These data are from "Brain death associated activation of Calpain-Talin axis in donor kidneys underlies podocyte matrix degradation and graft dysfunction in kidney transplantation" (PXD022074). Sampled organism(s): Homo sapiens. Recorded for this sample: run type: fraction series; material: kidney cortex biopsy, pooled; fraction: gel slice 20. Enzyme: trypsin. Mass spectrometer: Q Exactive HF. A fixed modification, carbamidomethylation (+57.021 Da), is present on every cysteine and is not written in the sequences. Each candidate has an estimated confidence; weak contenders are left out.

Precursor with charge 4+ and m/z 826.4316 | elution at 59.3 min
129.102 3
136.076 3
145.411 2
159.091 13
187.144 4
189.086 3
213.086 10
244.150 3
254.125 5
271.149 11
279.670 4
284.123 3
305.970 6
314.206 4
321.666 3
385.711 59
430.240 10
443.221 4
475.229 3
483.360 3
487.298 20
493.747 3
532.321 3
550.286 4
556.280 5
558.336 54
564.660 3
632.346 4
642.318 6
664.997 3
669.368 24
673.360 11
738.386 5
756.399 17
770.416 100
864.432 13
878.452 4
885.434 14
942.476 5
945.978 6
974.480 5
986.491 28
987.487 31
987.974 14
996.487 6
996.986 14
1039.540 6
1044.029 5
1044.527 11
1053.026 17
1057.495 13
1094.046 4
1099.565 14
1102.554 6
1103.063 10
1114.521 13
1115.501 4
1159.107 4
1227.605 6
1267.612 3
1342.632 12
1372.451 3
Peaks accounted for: 487.298 [y4]; 244.150 [y4^2]; 558.336 [y5]; 279.670 [y5^2]; 673.360 [y6]; 770.416 [y7]; 385.711 [y7^2]; 885.434 [y8]; 443.221 [y8^2]; 986.491 [y9]; 493.747 [y9^2]; 1099.565 [y10]; 550.286 [y10^2]; 271.149 [b2]; 556.280 [b5]; 669.368 [b6]; 756.399 [b7]; 942.476 [b8]; 1057.495 [b9]; 1114.521 [b10]; 1227.605 [b11]; 1342.632 [b12]; 864.432 [b16^2]; 945.978 [b17^2]; 996.487 [b18^2]; 1053.026 [b19^2]; 1102.554 [b20^2]; 1159.107 [b21^2]; 129.102 [y1-H2O]; 254.125 [b2-NH3]; 738.386 [b7-H2O]; 987.487 [b18-H2O^2]; 987.974 [b18-NH3^2]; 1044.029 [b19-H2O^2]; 1044.527 [b19-NH3^2]; 1094.046 [b20-NH3^2]; 189.086 [int. TS]; 213.086 [int. DP]; 284.123 [int. PDA]; 314.206 [int. TLV]; 136.076 [imm Y]; 159.091 [imm W]; 996.986 [b18^2 isotope]; 1103.063 [b20^2 isotope]
Rank 1: NRPTSISWDGLDSGKLYTLVLTDPDAPSRK, probability 98%
Bond coverage: 20 of 29; From protein: Phosphatidylethanolamine-binding protein 1 (PEBP1, P30086); Protein positions: 48-77; Organism: Homo sapiens; Measured neutral mass: 3301.697 Da